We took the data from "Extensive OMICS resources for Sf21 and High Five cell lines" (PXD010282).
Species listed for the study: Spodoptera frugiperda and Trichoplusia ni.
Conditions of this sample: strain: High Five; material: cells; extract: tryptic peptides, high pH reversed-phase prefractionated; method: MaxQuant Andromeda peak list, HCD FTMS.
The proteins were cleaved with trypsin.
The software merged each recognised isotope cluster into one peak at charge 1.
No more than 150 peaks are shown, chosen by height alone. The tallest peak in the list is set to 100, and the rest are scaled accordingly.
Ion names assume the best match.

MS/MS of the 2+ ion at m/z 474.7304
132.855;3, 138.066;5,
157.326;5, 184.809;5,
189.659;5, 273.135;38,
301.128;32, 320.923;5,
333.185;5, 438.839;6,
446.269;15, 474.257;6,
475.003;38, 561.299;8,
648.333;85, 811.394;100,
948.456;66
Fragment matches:
811.394,y7
648.333,y6
948.456,prec
273.135,a2
301.128,b2
446.269,y4
561.299,y5
333.185,y3
Possible sequences: {"HYSDLASR": "99%"}
Elemental formula: C40H61N13O14; Explained intensity: 82%; Bonds covered: 5 of 7; Source protein: Nucleoside diphosphate kinase (LOC113492544, A0A7E5VC21); Position in protein: 75-82; Taxon: Trichoplusia ni; Neutral mass: 947.446 Da; Order taken from the database: A6-R8